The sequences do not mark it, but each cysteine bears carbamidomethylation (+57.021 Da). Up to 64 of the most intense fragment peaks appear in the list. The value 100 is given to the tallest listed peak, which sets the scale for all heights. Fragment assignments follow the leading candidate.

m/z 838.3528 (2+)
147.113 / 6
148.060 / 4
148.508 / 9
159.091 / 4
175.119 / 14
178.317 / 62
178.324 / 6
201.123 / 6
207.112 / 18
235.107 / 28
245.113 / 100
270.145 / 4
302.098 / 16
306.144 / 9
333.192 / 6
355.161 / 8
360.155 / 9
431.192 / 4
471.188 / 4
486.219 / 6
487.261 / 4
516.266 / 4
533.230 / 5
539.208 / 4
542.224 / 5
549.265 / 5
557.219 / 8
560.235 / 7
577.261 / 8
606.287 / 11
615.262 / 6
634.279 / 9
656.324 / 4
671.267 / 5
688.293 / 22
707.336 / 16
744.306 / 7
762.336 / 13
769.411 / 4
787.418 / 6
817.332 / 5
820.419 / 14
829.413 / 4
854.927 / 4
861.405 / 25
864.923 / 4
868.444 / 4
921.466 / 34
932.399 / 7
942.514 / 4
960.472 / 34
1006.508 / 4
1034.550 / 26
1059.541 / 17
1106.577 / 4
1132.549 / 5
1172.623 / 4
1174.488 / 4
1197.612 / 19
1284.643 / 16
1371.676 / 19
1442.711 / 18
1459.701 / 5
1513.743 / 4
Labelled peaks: y(1) (148.060) | y(2) (245.113) | y(8) (932.399) | b(3) (302.098) | b(5) (486.219) | b(6) (615.262) | b(7) (744.306) | b(11) (1174.488) | y(3)-H2O (355.161) | y(7)-H2O (817.332) | internal PFD (360.155) | internal PFDA (431.192) | internal PFDAE (560.235) | internal PFDAEQ (688.293)
Plausible peptides:
1. DGELAEEPFDAEQPE: 99%
Modifications: none
Formula: C71H102N16O31
Calculated mass: 1674.6897 Da
Precursor error: +0.8 ppm
Intensity explained: 27%
Bonds covered: 7 of 14
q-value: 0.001
Observed mass: 1674.691 Da

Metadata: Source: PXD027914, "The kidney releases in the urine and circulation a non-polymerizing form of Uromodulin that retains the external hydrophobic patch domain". Sample conditions: organism: Homo sapiens; method: Orbitrap Fusion Lumos, trypsin digest, EThcD. The sample was digested using trypsin. The peptide ions were fragmented by HCD.